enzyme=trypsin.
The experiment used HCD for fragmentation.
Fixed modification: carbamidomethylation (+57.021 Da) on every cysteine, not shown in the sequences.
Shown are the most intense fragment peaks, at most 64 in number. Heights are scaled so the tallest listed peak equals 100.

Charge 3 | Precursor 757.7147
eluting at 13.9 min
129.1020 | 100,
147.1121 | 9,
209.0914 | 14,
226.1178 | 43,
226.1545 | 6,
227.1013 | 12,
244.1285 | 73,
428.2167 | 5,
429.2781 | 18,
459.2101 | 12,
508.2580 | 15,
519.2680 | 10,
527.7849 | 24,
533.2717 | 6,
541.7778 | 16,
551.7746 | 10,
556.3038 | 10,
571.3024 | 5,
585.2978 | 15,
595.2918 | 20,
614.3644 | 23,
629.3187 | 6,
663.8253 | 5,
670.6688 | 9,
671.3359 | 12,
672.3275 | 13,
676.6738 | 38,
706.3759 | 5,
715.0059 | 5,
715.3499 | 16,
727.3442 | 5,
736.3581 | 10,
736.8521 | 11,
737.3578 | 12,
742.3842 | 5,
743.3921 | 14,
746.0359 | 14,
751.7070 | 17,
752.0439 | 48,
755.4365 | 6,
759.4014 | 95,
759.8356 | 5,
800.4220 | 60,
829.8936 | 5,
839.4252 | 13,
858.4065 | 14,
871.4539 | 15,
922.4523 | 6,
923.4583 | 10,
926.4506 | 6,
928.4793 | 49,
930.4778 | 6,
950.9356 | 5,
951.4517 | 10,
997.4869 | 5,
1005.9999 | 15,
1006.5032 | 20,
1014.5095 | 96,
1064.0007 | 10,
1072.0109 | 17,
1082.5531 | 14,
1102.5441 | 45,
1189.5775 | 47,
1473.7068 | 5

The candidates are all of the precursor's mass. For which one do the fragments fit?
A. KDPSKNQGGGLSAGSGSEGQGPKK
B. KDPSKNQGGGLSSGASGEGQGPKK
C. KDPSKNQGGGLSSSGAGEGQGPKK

Selected: C, KDPSKNQGGGLSSSGAGEGQGPKK.

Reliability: firm, 99%
Peak identities:
129.1020,y_1-H2O
1014.5095,y_22^2+
244.1285,b_2
800.4220,y_8
928.4793,y_10
752.0439,p-NH3^3+
1189.5775,y_13
1102.5441,y_12
226.1178,b_2-H2O
676.6738,y_22^3+
614.3644,y_6
1006.5032,y_22-NH3^2+ isotope
595.2918,y_13^2+
429.2781,y_4
1072.0109,y_23^2+
751.7070,p-H2O^3+
541.7778,b_11^2+
871.4539,y_9
585.2978,b_12^2+
508.2580,y_11^2+
1005.9999,y_22-NH3^2+
858.4065,y_19^2+
1082.5531,b_11
743.3921,y_7
672.3275,b_14^2+
737.3578,y_17^2+
671.3359,y_15-H2O^2+
227.1013,b_2-NH3
551.7746,y_12^2+
556.3038,b_5
736.3581,b_16^2+
951.4517,b_10-H2O
147.1121,y_1
226.1545,PK internal
922.4523,y_20^2+
533.2717,b_11-NH3^2+
997.4869,y_11-H2O
428.2167,b_4
1473.7068,y_17
663.8253,b_14-NH3^2+
727.3442,b_16-H2O^2+